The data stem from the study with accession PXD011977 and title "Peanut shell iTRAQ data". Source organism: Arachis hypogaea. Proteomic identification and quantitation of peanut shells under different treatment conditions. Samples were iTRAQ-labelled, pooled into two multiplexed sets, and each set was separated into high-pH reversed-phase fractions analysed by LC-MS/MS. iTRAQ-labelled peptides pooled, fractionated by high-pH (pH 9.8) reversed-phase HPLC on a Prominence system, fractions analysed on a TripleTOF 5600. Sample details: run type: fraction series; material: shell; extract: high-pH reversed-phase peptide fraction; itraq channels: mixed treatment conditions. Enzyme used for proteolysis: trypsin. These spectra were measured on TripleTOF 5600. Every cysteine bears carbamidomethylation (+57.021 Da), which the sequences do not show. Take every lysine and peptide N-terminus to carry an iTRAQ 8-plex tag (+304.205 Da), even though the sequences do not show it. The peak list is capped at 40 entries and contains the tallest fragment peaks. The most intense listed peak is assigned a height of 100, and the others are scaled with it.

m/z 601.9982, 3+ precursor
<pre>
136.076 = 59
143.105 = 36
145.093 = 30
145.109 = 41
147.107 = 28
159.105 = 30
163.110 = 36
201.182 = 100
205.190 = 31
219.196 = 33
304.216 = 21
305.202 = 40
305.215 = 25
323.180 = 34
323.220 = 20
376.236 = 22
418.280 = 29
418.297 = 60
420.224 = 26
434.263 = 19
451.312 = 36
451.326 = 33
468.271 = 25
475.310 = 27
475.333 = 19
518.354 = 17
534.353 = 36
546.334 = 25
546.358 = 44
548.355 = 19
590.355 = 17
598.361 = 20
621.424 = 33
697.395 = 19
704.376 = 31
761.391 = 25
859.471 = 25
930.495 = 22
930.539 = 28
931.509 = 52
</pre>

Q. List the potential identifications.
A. LQPSEAIYM(+15.99)K (99%)

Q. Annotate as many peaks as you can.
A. 136.076 [Y immonium], 305.215 [tag ion], 418.297 [b1], 420.224 [y8 3+], 451.312 [y1], 518.354 [a2], 534.353 [y2-CH4SO], 546.358 [b2], 598.361 [y2], 761.391 [y3], 859.471 [b5], 930.539 [b6]